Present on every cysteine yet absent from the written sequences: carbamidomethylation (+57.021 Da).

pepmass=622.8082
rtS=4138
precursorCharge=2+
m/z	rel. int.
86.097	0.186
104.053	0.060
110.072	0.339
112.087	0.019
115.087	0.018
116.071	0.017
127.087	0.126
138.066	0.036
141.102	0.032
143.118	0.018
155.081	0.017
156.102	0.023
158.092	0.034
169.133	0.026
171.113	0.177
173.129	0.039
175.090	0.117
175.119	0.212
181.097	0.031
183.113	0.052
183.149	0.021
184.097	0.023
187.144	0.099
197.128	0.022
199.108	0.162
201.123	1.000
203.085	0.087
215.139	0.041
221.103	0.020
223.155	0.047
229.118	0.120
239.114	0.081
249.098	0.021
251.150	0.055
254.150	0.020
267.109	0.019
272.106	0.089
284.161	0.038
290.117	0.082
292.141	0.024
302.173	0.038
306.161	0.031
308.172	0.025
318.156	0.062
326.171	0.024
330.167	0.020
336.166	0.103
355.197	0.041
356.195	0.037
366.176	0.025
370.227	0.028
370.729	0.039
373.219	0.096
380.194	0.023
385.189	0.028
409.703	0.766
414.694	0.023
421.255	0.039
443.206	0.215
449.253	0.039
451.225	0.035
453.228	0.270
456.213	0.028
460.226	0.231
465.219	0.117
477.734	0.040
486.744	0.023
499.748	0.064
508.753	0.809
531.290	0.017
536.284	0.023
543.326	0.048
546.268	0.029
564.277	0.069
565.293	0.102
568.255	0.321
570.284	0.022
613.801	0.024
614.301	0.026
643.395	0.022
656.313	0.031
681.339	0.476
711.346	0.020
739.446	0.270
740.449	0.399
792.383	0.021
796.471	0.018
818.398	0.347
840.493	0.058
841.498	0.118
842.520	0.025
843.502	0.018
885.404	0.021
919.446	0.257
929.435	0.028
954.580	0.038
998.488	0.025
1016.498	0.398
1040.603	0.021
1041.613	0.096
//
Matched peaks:
175.12 y1 +R
306.16 y2 +M
453.23 y3 +F
568.26 y4 +D
681.34 y5 +I
818.40 y6 +H
409.70 y6 2+
919.45 y7 +T
460.23 y7 2+
1016.50 y8 +P
508.75 y8 2+
565.29 y9 2+ +L
229.12 b2 +DL
326.17 b3 +P
564.28 b5 +TH
792.38 b7 +ID
158.09 y1-NH3
451.23 y7-H2O 2+
998.49 y8-H2O
499.75 y8-H2O 2+
546.27 b5-H2O
201.12 a2
536.28 a5
613.80 precursor-H2O 2+
614.30 precursor-NH3 2+
171.11 internal PT-CO
181.10 internal PT-H2O
199.11 internal PT
221.10 internal TH-H2O
223.16 internal HI-CO
239.11 internal TH
251.15 internal HI
318.16 internal PTH-H2O
336.17 internal PTH
366.18 internal HID
449.25 internal LPTH
711.35 internal PTHIDF
86.10 imm. L/I
104.05 imm. M
110.07 imm. H
112.09 imm. R-NH3
Assignment: DLPTHIDFMR
Match probability: 0.99
Modifications: none | Calculated mass: 1243.6019 Da | Bonds covered: 9 of 9 | Source protein: Large ribosomal subunit protein bL25 (rplY, A1B9E9) | Protein positions: 89-98 | Protein's organism: Paracoccus denitrificans | Order not fixed by the main ion series: none
Probable second peptide in the scan: AMSLTPVGIPTR [z=2] - b2 203.09, b3 290.12, y3 373.22, y5 543.33, y7 739.45, y8 840.49, y10 1040.60

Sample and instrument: Sampled organism(s): Paracoccus denitrificans PD1222. Cleaved with trypsin. Note that the instrument was Q Exactive.